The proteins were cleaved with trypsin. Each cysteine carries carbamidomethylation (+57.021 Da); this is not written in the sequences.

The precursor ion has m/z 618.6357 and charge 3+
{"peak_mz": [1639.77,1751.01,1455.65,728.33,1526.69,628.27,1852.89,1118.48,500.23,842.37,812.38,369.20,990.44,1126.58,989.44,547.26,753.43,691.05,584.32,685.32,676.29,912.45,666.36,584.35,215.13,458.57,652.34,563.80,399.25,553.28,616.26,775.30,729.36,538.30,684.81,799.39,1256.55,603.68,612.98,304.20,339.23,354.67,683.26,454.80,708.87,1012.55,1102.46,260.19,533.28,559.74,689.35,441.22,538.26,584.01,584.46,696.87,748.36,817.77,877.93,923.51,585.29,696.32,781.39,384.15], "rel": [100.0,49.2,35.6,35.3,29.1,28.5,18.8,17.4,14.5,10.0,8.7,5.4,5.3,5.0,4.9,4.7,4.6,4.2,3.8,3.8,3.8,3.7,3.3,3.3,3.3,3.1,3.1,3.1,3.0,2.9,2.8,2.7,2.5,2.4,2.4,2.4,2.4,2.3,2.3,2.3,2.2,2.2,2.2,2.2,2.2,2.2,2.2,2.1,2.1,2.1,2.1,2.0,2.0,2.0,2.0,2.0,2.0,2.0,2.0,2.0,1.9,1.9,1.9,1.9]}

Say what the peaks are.
y3+ +GHR = 369.20, y4+ +M = 500.23, y6+ +PM = 728.33, y7+ +N = 842.37, y8+ +F = 989.44, y9+ +E = 1118.48, y9++ = 559.74, y10++ +H = 628.27, y11++ +L = 684.81, y12+ +S = 1455.65, y13+ +A = 1526.69, y14+ +I = 1639.77, y14+++ = 547.26, b4+ = 399.25, b9+ = 1012.55, b10+ +N = 1126.58, b10++ = 563.80, y11-NH3++ = 676.29, y11++ isotope = 685.32, y8+ isotope = 990.44

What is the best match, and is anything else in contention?
TIIASLHEFNPMMGHR
Certainty: 0.99
Close rivals: none found